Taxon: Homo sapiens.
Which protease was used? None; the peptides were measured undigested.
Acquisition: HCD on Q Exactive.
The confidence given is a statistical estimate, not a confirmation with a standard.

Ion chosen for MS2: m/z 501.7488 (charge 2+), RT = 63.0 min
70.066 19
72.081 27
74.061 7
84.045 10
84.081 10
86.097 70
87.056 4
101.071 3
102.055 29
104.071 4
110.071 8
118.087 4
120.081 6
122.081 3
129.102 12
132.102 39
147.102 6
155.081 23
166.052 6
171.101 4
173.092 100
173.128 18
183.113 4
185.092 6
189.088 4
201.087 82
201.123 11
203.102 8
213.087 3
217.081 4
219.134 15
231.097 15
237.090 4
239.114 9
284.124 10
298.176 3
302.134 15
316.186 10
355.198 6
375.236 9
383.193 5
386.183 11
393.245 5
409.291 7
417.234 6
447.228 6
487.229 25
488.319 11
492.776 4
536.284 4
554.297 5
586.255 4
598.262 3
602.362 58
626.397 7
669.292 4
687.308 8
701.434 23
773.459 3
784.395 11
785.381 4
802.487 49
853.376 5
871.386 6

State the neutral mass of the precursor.
Applying (m/z − 1.00728) × 2 yields 1001.483 Da.

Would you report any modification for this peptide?
No, there is none to report.

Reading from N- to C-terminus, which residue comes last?
Leucine or isoleucine, symbol L/I.

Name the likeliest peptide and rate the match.
AETFHTPSL
Confidence: 99%

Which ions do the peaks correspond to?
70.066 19 imm P
72.081 27 ?
74.061 7 imm T
84.045 10 imm E-H2O
84.081 10 ?
86.097 70 imm L/I
87.056 4 ?
101.071 3 ?
102.055 29 imm E
104.071 4 ?
110.071 8 imm H
118.087 4 ?
120.081 6 imm F
122.081 3 ?
129.102 12 ?
132.102 39 y1+
147.102 6 ?
155.081 23 ?
166.052 6 ?
171.101 4 ?
173.092 100 a2+
173.128 18 ?
183.113 4 ?
185.092 6 PS internal
189.088 4 ?
201.087 82 b2+
201.123 11 y2-H2O+
203.102 8 ET-CO internal
213.087 3 ET-H2O internal
217.081 4 ?
219.134 15 y2+
231.097 15 ET internal
237.090 4 ?
239.114 9 HT internal
284.124 10 b3-H2O+
298.176 3 y3-H2O+
302.134 15 b3+
316.186 10 y3+
355.198 6 ?
375.236 9 ?
383.193 5 ?
386.183 11 TFH internal
393.245 5 ?
409.291 7 ?
417.234 6 y4+
447.228 6 ?
487.229 25 TFHT internal
488.319 11 ?
492.776 4 ?
536.284 4 y5-H2O+
554.297 5 y5+
586.255 4 ?
598.262 3 ?
602.362 58 ?
626.397 7 ?
669.292 4 ?
687.308 8 b6+
701.434 23 ?
773.459 3 ?
784.395 11 y7-H2O+
785.381 4 ?
802.487 49 ?
853.376 5 b8-H2O+
871.386 6 b8+
Likely also present: AETVNLRSL (2+), giving y3+ 375.24, y4+ 488.32, y5+ 602.36, y6+ 701.43